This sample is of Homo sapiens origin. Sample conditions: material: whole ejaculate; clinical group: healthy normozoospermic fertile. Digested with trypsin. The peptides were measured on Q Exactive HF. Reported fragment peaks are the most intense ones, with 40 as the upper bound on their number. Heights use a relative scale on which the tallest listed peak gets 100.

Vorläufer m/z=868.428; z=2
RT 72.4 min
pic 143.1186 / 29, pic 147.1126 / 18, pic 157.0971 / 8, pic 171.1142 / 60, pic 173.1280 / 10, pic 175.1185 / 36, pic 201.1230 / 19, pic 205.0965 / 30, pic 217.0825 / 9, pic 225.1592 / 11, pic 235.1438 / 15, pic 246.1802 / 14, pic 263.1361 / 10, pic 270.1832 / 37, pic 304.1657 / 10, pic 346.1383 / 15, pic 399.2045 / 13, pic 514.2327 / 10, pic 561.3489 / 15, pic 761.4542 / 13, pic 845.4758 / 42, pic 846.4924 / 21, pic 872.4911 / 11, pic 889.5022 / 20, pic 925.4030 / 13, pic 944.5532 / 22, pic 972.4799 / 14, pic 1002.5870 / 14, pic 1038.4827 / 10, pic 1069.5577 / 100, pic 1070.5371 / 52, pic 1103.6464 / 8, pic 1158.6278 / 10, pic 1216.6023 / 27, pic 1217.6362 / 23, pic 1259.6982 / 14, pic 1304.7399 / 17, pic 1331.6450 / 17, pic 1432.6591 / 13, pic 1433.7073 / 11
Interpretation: FGVTDFPSC[Propionamide]YLLFR
Estimated confidence: 70%
Alternatives: none
Precursor neutral mass: 1734.841 Da
Interpreted peaks: 1069.5577 y(8); 175.1185 y(1); 205.0965 b(2); 1216.6023 y(9); 1331.6450 y(10); 972.4799 y(7); 304.1657 b(3)